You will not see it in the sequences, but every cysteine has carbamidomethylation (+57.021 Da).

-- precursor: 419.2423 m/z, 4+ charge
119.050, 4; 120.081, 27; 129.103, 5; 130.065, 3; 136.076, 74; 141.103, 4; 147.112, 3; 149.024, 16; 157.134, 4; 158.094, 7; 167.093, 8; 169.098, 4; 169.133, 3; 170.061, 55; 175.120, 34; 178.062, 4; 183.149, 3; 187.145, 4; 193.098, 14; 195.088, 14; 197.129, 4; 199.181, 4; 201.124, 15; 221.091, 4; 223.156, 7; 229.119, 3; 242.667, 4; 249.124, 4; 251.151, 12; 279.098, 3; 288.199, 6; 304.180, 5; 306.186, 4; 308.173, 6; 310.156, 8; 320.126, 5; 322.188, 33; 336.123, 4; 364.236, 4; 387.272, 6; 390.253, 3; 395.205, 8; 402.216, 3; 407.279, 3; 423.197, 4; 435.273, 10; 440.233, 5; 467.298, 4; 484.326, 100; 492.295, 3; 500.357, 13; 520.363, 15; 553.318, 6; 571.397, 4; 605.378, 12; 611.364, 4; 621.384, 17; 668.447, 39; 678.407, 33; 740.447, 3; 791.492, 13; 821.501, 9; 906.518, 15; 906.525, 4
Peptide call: ALHLLGYDLGHPVLR
Estimated probability: 99%
Mods: none | Formula: C78H124N22O19 | Calculated monoisotopic mass: 1672.9413 Da | Precursor mass error: -0.7 ppm | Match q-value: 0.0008 | Protein match: Squalene--hopene cyclase (shc1, A0ABY3YUN0) | Protein positions: 302-316 | Cleavage: one end was not made by the enzyme | Order not shown by the fragments: A1-H3, L5-G6, V13-L14
Ion assignments: 175.12 -> y1+, 387.27 -> y3+, 484.33 -> y4+, 242.67 -> y4++, 621.38 -> y5+, 678.41 -> y6+, 791.49 -> y7+, 906.52 -> y8+, 322.19 -> b3+, 435.27 -> b4+, 605.38 -> b6+, 158.09 -> y1-NH3+, 467.30 -> y4-NH3+, 304.18 -> b3-H2O+, 157.13 -> a2+, 407.28 -> a4+, 167.09 -> internal-GH-CO, 169.13 -> internal-PV-CO, 193.10 -> internal-GY-CO, 195.09 -> internal-GH, 197.13 -> internal-PV, 201.12 -> internal-DL-CO, 221.09 -> internal-GY, 223.16 -> internal-LH-CO, 229.12 -> internal-DL, 251.15 -> internal-LH, 279.10 -> internal-YD, 308.17 -> internal-LGH, 336.12 -> internal-GYD, 364.24 -> internal-LHL, 423.20 -> internal-DLGH, 136.08 -> Y immonium

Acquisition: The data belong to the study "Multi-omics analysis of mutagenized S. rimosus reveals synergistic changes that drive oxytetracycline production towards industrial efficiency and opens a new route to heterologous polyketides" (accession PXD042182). The origin of the sample is Streptomyces rimosus subsp. rimosus. Conditions of this sample: material: cells. The protein sample was treated with trypsin for digestion. The spectra were recorded on Q Exactive HF. Note that fragments of known charge are reported as if singly charged.